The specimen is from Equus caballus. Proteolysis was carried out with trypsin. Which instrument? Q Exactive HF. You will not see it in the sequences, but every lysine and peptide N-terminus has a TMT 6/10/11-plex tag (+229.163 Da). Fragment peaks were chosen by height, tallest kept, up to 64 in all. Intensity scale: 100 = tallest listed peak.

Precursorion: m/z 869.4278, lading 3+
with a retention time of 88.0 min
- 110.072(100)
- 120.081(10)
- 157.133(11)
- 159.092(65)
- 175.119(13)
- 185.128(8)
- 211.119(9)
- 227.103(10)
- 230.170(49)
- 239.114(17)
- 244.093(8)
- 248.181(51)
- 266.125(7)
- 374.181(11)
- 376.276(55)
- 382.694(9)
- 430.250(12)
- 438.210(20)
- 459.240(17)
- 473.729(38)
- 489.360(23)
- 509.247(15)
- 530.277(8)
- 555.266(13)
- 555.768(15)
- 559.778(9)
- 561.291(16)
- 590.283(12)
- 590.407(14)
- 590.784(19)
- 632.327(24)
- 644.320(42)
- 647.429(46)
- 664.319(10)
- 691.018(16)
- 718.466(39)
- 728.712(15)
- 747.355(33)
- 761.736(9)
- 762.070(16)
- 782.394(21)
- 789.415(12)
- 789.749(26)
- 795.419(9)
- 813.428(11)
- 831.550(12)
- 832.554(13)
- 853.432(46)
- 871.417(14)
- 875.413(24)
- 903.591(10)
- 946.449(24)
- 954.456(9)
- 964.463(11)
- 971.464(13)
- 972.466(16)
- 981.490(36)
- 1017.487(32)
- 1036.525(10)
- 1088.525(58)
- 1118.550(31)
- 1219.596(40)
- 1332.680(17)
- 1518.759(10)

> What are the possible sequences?
1. AEMADQAAAWLTHQAGFQGAFR	99%

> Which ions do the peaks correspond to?
110.072 imm. H, 120.081 imm. F, 159.092 imm. W, 175.119 y1, 211.119 internal TH-CO, 230.170 cleaved tag, 239.114 internal TH, 244.093 internal DQ, 266.125 internal HQ, 430.250 b2, 438.210 internal THQA, 559.778 y10(2+), 561.291 b3, 632.327 b4, 747.355 b5, 782.394 y7, 853.432 y8, 875.413 b6, 946.449 b7, 964.463 y9-NH3, 981.490 y9, 1017.487 b8, 1088.525 b9, 1118.550 y10, 1219.596 y11, 1332.680 y12, 1518.759 y13